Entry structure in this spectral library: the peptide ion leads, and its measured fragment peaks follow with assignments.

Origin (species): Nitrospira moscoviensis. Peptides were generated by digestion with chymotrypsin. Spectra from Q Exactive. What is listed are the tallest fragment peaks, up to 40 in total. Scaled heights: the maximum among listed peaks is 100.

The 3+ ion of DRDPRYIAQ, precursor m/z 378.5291
84.0452|61 "imm. Q-NH3";
84.0816|52;
86.0972|98 "imm. L/I";
95.0612|8;
101.0716|13 "imm. Q";
102.0556|18;
110.0718|28;
115.0872|7;
120.0812|39;
123.0809|15;
129.1026|87;
130.0502|61 "y1-NH3";
136.0760|47 "imm. Y";
143.1183|7;
147.0767|30 "y1";
157.1339|14;
159.0914|10;
165.0549|11;
166.0864|12;
169.1337|12;
178.0483|7;
182.0816|12;
183.1015|11;
186.1243|7;
188.0708|14;
201.0872|9 "y2-NH3";
251.6613|14;
254.1617|16 "internal PR";
255.1090|13 "b2-NH3";
272.1360|18 "b2";
315.1779|24;
320.6620|17 "b5^2";
387.1628|100 "b3";
402.1914|9 "b6^2";
417.2241|14 "internal PRY";
444.7391|9;
502.3142|18;
530.3121|14 "internal PRYI";
573.3506|15;
601.3462|13 "internal PRYIA"
Conf.: 99%

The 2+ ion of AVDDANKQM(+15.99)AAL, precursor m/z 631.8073
101.0718|3 "imm. Q";
115.0870|5 "internal AA-CO";
129.1026|83;
132.1022|17 "y1";
138.0552|3;
143.0816|5 "internal AA";
143.1182|100 "a2";
169.1340|4;
171.1131|43 "b2";
183.1495|3;
189.1235|9;
197.1290|3;
203.1395|10 "y2";
215.1026|3 "internal VD";
219.0802|6 "internal M(+15.99)A";
226.1187|3;
228.1350|5;
228.1707|12;
231.0612|4 "internal DD";
286.1402|7 "b3";
299.2078|4;
302.0983|3 "internal DDA";
373.1350|5;
401.1655|4 "b4";
430.2002|3;
475.2337|3 "internal KQM(+15.99)A";
488.7422|4;
495.2234|4 "b9^2";
529.2643|4;
602.3552|4;
660.3070|3;
662.3139|3;
672.2950|4;
717.3733|3;
818.4112|3;
819.3198|4;
842.3998|4 "b8";
890.3687|4;
972.4819|3;
1036.5055|3
Conf.: 99%